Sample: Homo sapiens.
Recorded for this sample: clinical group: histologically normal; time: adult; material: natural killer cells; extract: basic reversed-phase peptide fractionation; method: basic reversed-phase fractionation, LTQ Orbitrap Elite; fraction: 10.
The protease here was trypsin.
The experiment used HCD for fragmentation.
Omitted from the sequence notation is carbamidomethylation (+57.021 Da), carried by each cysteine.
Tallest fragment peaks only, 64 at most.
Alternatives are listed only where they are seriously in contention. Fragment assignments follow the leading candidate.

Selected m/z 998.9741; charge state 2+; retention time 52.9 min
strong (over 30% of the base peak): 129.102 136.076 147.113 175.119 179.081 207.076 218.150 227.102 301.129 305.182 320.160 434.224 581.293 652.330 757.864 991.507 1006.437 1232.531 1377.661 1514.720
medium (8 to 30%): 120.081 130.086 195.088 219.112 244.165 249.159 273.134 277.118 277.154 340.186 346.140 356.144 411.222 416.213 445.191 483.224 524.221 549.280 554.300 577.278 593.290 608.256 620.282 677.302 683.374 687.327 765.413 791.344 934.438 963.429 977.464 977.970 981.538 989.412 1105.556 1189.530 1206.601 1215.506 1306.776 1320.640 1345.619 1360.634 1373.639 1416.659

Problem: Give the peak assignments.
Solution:
147.113 → y1
218.150 → y2
305.182 → y3
434.224 → y4
581.293 → y5
652.330 → y6
765.413 → y7
991.507 → y9
1105.556 → y10
1206.601 → y11
1320.640 → y12
1377.661 → y13
1514.720 → y14
757.864 → y14²⁺
207.076 → b1
320.160 → b2
483.224 → b3
620.282 → b4
677.302 → b5
791.344 → b6
1006.437 → b8
1232.531 → b10
1345.619 → b11
1416.659 → b12
129.102 → y1-H2O
130.086 → y1-NH3
416.213 → y4-H2O
1360.634 → y13-NH3
989.412 → b8-NH3
1215.506 → b10-NH3
608.256 → b10-NH3²⁺
179.081 → a1
195.088 → internal HG
219.112 → internal AF
227.102 → internal PE
249.159 → internal LY-CO
273.134 → internal YH-CO
277.118 → internal FE
277.154 → internal LY
301.129 → internal YH
340.186 → internal PEL
411.222 → internal PELA
120.081 → immonium F
136.076 → immonium Y

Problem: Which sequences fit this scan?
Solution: (+43.01)-YLYHGNTNPELAFESAK - 0.99

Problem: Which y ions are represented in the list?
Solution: y1, y2, y3, y4, y5, y6, y7, y9, y10, y11, y12, y13 and y14.